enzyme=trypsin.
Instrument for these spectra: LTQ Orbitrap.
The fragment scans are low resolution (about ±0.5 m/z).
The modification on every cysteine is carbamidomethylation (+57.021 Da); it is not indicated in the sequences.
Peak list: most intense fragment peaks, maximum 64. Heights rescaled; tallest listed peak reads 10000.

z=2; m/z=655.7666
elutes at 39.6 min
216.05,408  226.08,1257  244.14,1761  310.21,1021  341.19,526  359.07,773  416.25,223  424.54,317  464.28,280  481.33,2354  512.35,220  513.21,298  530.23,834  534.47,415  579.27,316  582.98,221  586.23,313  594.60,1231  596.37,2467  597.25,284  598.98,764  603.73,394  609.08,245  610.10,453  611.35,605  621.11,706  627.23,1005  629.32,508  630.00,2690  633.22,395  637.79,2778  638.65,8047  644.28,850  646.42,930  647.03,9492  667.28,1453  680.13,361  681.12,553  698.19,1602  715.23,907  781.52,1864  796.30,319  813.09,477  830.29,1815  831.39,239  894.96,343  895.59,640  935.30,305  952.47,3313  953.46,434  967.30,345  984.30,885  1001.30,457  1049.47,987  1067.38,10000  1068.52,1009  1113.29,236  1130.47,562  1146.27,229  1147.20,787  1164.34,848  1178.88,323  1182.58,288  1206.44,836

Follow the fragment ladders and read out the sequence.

Since the precursor at m/z 655.7666 has charge 2+, its neutral mass is 1309.519 Da.

y series (read from the C-terminus; start 19.018, water plus a proton):
y2 310.21: +291.19 = maybe C(+57.02) + M, or K/Q + Y; order not shown
y4 481.33: +171.12 = maybe G + N; order not shown
y5 596.37: +115.04 = D
y6 667.28: +70.91 = A
y7 781.52: +114.24 = N
y8 895.59: +114.07 = N
y9 952.47: +56.88 = G
y10 1067.38: +114.91 = D
Difference between MH+ and the last y ion: 243.15 = maybe D + K/Q, or E + N, or G + W, or R + S; order not shown

Stepping through the b ions from the N-terminus, beginning from a proton (1.007):
b2 244.14: +243.13 = maybe D + K/Q, or E + N, or G + W, or R + S; order not shown
b3 359.07: +114.93 = D
b4 416.25: +57.18 = G
b5 530.23: +113.98 = N
b6 644.28: +114.05 = N
b7 715.23: +70.95 = A
b8 830.29: +115.06 = D
b10 1001.30: +171.01 = maybe G + N; order not shown
b11 1164.34: +163.04 = Y
Step from the final b ion to the whole peptide (MH+ - H2O): 128.18 = K/Q

Putting the steps together: <243.13>DGNNAD<171.01>Y(K/Q). This is not a full sequence.

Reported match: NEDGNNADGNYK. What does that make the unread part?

The gap of 243.13 is NE, calculated 243.086.
The gap of 171.01 is GN, calculated 171.064.
The whole peptide comes to 1309.517 Da, against 1309.519 measured.

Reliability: 99%
Matched peaks: a2 216.05 | b2-H2O 226.08 | b2 244.14 | y2 310.21 | b3-H2O 341.19 | b3 359.07 | b4 416.25 | y4-NH3 464.28 | y4 481.33 | b5-H2O 512.35 | b5-NH3 513.21 | b5 530.23 | y10²⁺ 534.47 | y5-NH3 579.27 | y5 596.37 | y5+i 597.25 | y11²⁺ 598.98 | b6-NH3 627.23 | b6 644.28 | parent-H2O²⁺ 647.03 | y6 667.28 | b7-NH3 698.19 | b7 715.23 | y7 781.52 | b8 830.29 | b8+i 831.39 | y8 895.59 | y9 952.47 | y9+i 953.46 | b10-NH3 984.30 | b10 1001.30 | y10-H2O 1049.47 | y10 1067.38 | y10+i 1068.52 | b11 1164.34